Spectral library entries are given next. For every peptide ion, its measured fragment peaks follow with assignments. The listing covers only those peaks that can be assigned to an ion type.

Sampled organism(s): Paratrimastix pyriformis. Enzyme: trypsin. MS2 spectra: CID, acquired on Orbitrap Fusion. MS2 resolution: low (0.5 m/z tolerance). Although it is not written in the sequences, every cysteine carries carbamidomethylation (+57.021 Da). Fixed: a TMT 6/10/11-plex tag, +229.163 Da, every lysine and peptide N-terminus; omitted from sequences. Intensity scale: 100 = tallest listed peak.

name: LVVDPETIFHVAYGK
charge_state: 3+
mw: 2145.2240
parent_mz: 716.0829
m_z: [376.31,433.35,434.36,452.29,492.44,526.01,540.02,541.38,596.31,597.42,633.09,656.38,657.56,667.41,668.42,690.87,740.76,746.24,766.43,767.41,776.29,857.83,882.52,903.46,904.50,965.62,983.60,1096.70,1243.82]
I: [15,39,7,12,6,7,18,7,51,15,10,75,26,100,34,47,77,86,35,14,77,31,7,24,8,8,6,9,19]
annotation: ["y1","y2","y2 M+1","y6++","b7++","y7++","b8-H2O++","b3","y3","y3 M+1","y9++","b4","b4 M+1","y4","y4 M+1","b10++","b11++","y11++","y5","y5 M+1","b12++","b13++","b6","y6","y6 M+1","b7-H2O","b7","b8","b9"]
Est. probability: 99%

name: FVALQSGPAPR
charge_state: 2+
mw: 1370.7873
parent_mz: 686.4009
m_z: [255.22,349.34,377.30,440.38,448.29,476.26,497.28,547.31,584.36,660.39,677.59,712.41,788.52,825.45,875.69,896.61,932.61,995.60,1029.72,1100.78]
I: [20,20,78,14,48,52,14,52,24,38,76,26,28,35,21,83,27,100,16,52]
annotation: ["y2-NH3","a1","b1","y4","a2","b2","y5","b3","y6","b4","precursor-H2O++","y7","b5","y8","b6","y9","b7","y10","b8","b9"]
Est. probability: 99%

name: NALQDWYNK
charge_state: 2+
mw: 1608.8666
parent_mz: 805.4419
m_z: [344.22,376.31,415.32,490.25,528.33,628.29,653.28,656.38,771.37,796.76,839.45,954.55,957.51,1065.62,1082.55,1120.64,1195.75,1234.76,1266.78]
I: [15,12,15,13,18,7,11,24,93,92,100,30,10,7,18,13,19,7,8]
annotation: ["b1","y1","b2","y2","b3","a4","y3","b4","b5","precursor-H2O++","y4","y5","b6","y6-NH3","y6","b7","y7","b8","y8"]
Est. probability: 99%